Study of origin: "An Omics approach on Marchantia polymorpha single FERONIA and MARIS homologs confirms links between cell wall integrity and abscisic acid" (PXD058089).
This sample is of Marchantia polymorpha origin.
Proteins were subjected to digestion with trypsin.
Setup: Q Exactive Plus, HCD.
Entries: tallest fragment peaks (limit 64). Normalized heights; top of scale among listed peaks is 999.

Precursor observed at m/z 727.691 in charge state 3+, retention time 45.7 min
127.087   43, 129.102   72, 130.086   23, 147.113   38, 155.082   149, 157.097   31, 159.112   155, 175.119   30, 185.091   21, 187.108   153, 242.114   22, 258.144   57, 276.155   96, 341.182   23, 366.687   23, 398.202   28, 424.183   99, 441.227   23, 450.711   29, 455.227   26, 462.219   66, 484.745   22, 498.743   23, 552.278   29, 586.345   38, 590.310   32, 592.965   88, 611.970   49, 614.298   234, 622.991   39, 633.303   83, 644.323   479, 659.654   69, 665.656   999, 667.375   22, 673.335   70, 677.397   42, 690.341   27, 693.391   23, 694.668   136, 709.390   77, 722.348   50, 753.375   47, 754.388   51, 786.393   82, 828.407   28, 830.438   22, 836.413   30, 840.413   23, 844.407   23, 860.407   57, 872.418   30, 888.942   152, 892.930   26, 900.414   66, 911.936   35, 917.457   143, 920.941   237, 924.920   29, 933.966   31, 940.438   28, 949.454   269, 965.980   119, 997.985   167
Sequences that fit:
- VSPGPGDKPM[+15.9949]ISVM[+15.9949]YKGEEK (prob. 0.99)
Calculated monoisotopic mass: 2180.0493 Da | Bond coverage: 14 of 19 | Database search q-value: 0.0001 | Protein match: Uncharacterized protein (AXG93_3506s1130, A0A176VKF2) | Position in protein: 97-116 | Taxon: Marchantia polymorpha
Labelled peaks: 129.102 is y1-H2O, 130.086 is y1-NH3, 147.113 is y1, 159.112 is a2, 187.108 is b2, 242.114 is internal SPG, 258.144 is y2-H2O, 276.155 is y2, 341.182 is b4, 398.202 is internal PGDK, 424.183 is internal PGPGD, 450.711 is y7^2, 462.219 is y4, 552.278 is internal PGPGDK, 590.310 is y5, 633.303 is y17^3, 665.656 is y18^3, 694.668 is y19^3, 722.348 is y12^2, 753.375 is y6, 786.393 is y13^2, 836.413 is y7-CH4SO, 840.413 is y15-CH4SO^2, 872.418 is y15^2, 888.942 is b17^2, 900.414 is y7, 911.936 is y16-H2O^2, 917.457 is y17-CH4SO^2, 920.941 is y16^2, 949.454 is y17^2, 965.980 is y18-CH4SO^2, 997.985 is y18^2